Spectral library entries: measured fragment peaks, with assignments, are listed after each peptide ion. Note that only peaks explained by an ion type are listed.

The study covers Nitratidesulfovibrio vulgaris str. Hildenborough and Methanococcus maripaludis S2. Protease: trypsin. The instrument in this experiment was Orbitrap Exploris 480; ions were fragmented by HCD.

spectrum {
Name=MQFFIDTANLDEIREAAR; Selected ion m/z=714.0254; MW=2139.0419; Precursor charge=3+
m/z (Th)	Int.	Annotation
1169.592	2	y10-NH3+
1005.015	4	y17++
996.496	12	y17-NH3++
940.984	100	y16++
932.485	5	y16-H2O++ isotope
931.975	2	y16-H2O++
867.449	59	y15++
844.474	6	y7+
793.914	52	y14++
784.912	2	y14-H2O++
737.371	50	y13++
728.368	3	y13-H2O++
679.858	41	y12++
670.854	2	y12-H2O++
629.332	8	y11++
593.814	4	y10++
554.245	3	b4+
526.251	3	a4+
422.737	7	y7++
407.176	20	b3+
390.150	2	b3-NH3+
317.195	3	y3+
295.145	5	FF internal
267.151	6	FF-CO internal
261.161	3	FI internal
260.108	48	b2+
243.081	12	b2-NH3+
233.165	3	FI-CO internal
232.113	3	a2+
175.120	8	y1+
120.081	13	imm F
104.053	37	imm M
}
Estimated confidence: almost certain

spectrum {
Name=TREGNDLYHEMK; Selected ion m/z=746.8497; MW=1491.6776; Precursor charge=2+
m/z (Th)	Int.	Annotation
1346.586	2	b11+
1235.536	4	y10+
1217.526	1	y10-H2O+
1215.543	17	b10+
1187.548	4	a10+
1106.495	2	y9+
1086.500	22	b9+
1058.506	7	a9+
949.441	48	b8+
921.446	10	a8+
820.403	11	y6+
786.378	13	b7+
738.333	19	precursor-NH3++
737.844	24	precursor-H2O++
707.320	6	y5+
696.328	1	y11++
673.293	28	b6+
608.275	100	b10++
599.763	2	b10-NH3++
599.272	3	b10-H2O++
558.266	2	b5+
543.754	37	b9++
543.256	2	LYHE internal
535.244	1	b9-NH3++
526.250	2	y4-H2O+
430.173	3	YHE internal
414.217	1	LYH internal
407.197	14	y3+
398.151	2	HEM internal
389.187	14	y3-H2O+
387.199	2	b3+
380.140	2	HEM-H2O internal
301.130	1	YH internal
278.154	19	y2+
267.110	8	HE internal
261.092	3	EM internal
260.144	2	y2-H2O+
258.157	2	b2+
249.099	1	HE-H2O internal
241.130	4	b2-NH3+
239.115	2	HE-CO internal
147.113	8	y1+
136.076	3	imm Y
130.087	3	y1-NH3+
129.103	8	y1-H2O+
110.072	23	imm H
104.053	1	imm M
}
Estimated confidence: almost certain

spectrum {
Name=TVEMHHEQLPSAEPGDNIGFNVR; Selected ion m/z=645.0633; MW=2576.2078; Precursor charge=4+
m/z (Th)	Int.	Annotation
1489.680	8	b13+
1360.647	2	b12+
1105.515	29	b9+
1088.545	4	y10+
1077.523	2	a9+
1071.525	4	y10-NH3+
992.430	10	b8+
991.497	5	y9+
974.471	4	y9-NH3+
936.918	6	b17++
934.478	3	y8+
917.457	2	y8-NH3+
879.893	3	b16++
864.376	4	b7+
819.456	6	y7+
802.427	1	y7-NH3+
745.343	20	b13++
735.331	2	b6+
705.406	9	y6+
680.825	6	b12++
671.817	10	b12-H2O++
636.788	6	b11-NH3++
636.295	9	b11-H2O++
601.787	4	b10++
598.269	1	b5+
592.323	100	y5+
575.294	2	y5-NH3+
553.260	14	b9++
544.781	12	y10++
536.266	9	y10-NH3++
535.301	11	y4+
508.254	1	HEQL internal
497.227	7	b13+++
496.719	12	b8++
388.232	6	y3+
385.174	14	PSAE internal
384.153	26	PGDN internal
371.205	1	y3-NH3+
330.169	1	b3+
274.189	2	y2+
270.109	14	PGD internal
256.130	4	PSA internal
238.120	4	PSA-H2O internal
228.136	1	NI internal
201.124	4	b2+
200.140	3	NI-CO internal
185.093	2	PS internal
175.120	4	y1+
173.129	9	a2+
167.082	2	PS-H2O internal
155.082	4	PG internal
120.081	3	imm F
102.056	4	imm E
}
Estimated confidence: almost certain